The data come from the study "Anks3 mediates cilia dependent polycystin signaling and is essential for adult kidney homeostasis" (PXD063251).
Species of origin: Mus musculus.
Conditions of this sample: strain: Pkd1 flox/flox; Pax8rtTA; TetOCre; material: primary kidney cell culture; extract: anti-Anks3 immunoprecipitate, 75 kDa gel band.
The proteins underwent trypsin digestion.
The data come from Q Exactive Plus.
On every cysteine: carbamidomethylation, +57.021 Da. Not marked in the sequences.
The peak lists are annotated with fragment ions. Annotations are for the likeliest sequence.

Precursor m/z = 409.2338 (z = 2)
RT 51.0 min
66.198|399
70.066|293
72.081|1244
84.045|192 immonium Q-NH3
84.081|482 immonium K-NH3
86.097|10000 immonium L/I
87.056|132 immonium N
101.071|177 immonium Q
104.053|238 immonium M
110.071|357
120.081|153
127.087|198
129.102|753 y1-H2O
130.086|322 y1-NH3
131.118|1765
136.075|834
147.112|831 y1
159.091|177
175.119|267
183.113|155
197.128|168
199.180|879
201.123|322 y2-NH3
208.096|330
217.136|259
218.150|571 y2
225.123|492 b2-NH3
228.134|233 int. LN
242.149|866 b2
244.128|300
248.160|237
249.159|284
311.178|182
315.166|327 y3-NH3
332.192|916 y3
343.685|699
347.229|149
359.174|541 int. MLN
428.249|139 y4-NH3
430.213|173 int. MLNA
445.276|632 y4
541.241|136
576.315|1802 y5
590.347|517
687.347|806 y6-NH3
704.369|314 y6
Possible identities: {"LQMLNAK": 0.99}
PTMs: none; Calculated monoisotopic mass: 816.4528 Da; Mass error: +0.4 ppm; Matched intensity: 68%; Backbone bonds with an ion: 6 of 6; Source protein: Ankyrin repeat and SAM domain-containing protein 3 (Anks3, Q9CZK6); Protein's organism: Mus musculus; Precursor neutral mass: 816.453 Da